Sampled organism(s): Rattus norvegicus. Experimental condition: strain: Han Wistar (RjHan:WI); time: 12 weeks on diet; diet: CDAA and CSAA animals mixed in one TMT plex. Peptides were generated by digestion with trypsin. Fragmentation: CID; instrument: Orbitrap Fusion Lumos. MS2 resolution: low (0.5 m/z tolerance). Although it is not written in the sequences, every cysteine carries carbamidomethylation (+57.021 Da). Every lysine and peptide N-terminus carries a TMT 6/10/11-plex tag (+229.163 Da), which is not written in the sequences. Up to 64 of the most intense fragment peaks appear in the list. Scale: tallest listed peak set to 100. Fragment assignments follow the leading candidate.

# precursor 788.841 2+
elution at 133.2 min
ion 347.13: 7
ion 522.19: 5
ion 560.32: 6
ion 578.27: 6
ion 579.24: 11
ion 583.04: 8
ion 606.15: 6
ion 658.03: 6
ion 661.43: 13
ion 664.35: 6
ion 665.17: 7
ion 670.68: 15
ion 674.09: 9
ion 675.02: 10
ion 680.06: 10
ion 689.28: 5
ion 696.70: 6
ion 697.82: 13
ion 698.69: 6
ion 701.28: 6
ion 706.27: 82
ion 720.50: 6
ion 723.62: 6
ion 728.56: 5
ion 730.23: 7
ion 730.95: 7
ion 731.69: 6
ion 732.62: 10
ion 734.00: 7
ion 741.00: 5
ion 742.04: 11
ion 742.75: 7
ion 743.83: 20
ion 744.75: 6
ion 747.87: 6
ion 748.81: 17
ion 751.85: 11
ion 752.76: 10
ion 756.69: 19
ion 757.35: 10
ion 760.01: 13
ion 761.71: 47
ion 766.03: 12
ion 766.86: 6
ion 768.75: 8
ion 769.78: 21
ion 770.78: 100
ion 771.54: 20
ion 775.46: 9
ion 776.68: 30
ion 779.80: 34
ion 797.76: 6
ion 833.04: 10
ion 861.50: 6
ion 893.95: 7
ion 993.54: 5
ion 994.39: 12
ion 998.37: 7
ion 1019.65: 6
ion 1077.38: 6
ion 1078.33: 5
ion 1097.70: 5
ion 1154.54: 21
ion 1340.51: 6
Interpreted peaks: b3+ = 579.24, y5+ = 583.04, b4+ = 680.06, precursor-H2O++ = 779.80, b7+ = 994.39, y9+ = 998.37, b8+ = 1154.54, b10+ = 1340.51
Hits:
  YGETANECGEAF	likely, 80%
  other	long shot, 20%